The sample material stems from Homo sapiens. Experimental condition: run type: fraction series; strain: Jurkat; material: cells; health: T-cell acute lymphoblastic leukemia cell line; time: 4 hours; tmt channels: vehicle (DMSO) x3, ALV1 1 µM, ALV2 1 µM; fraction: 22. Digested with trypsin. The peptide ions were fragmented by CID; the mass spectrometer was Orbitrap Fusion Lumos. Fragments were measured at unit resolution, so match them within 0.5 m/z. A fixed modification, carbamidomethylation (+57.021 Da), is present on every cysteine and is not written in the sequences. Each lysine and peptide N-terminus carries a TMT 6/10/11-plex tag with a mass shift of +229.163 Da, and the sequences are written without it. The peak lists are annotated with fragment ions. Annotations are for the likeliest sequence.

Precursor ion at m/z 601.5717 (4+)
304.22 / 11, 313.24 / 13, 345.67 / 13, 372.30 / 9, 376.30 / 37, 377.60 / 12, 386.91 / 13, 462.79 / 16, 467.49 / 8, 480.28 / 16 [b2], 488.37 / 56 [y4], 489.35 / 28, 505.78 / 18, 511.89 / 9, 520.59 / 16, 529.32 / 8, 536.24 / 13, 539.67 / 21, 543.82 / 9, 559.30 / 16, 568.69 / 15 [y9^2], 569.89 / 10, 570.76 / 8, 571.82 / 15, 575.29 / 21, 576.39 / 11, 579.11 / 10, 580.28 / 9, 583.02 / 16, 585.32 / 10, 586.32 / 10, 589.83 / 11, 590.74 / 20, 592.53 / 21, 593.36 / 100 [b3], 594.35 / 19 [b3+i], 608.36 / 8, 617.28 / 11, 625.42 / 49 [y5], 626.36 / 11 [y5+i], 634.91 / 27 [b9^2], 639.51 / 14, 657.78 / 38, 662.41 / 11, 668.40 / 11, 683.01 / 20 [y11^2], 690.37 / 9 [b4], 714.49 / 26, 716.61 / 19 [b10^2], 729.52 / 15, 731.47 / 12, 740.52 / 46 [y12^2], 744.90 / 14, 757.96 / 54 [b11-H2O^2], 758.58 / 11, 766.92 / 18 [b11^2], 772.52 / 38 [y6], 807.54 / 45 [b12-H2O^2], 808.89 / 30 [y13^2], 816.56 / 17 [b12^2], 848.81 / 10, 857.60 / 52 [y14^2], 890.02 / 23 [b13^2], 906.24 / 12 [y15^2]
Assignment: YSIPPHDTQYTVFHSLIR
Probability correct: 0.99
Also possible: none
Elemental formula: C109[13C]4H168N27[15N]O30 | Precursor error: -0.4 ppm | Explained intensity: 52% | Observed mass: 2402.258 Da